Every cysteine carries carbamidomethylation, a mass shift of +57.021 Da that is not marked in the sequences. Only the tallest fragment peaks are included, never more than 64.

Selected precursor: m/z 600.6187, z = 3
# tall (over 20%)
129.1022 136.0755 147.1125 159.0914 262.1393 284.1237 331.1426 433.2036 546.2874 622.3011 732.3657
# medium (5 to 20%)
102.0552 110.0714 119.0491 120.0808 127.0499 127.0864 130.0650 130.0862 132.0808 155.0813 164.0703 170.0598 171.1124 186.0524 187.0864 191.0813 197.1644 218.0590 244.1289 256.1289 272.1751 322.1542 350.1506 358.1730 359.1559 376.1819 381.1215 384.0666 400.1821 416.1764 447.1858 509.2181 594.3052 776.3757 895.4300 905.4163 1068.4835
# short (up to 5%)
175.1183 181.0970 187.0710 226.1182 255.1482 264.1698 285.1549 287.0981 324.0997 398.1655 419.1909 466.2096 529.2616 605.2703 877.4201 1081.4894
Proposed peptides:
#1 KYCGLPGEYWLGNDK (99%)
Molecular formula: C82H118N20O24S | Calculated monoisotopic mass: 1798.8349 Da | Precursor error: -0.3 ppm | Bond coverage: 11 of 14 | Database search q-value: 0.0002 | Source protein: Fibrinogen beta chain (Fgb, P14480) | Neutral mass: 1798.834 Da
Marked peaks:
102.0552: imm E
127.0864: internal-PG-CO
129.1022: y1-H2O
130.0862: y1-NH3
136.0755: imm Y
147.1125: y1
155.0813: internal-PG
159.0914: imm W
171.1124: internal-GL
187.0710: internal-GE
218.0590: internal-CG
244.1289: y2-H2O
262.1393: y2
264.1698: a2
284.1237: internal-PGE
285.1549: internal-LGN
287.0981: internal-GND
322.1542: internal-YW-CO
324.0997: internal-YC
331.1426: internal-CGL
350.1506: internal-YW
358.1730: y3-H2O
359.1559: y3-NH3
376.1819: y3
381.1215: internal-YCG
400.1821: internal-LGND
416.1764: y4-NH3
433.2036: y4
447.1858: internal-PGEY
509.2181: b4
529.2616: y5-NH3
546.2874: y5
594.3052: a5
605.2703: b5-NH3
622.3011: b5
732.3657: y6
776.3757: b7
877.4201: y7-H2O
895.4300: y7
905.4163: b8
1068.4835: b9
1081.4894: y9

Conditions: The origin of the sample is Rattus norvegicus. Sample details: method: nanoLC-MS/MS, data-dependent acquisition, label-free. Enzyme used for proteolysis: trypsin.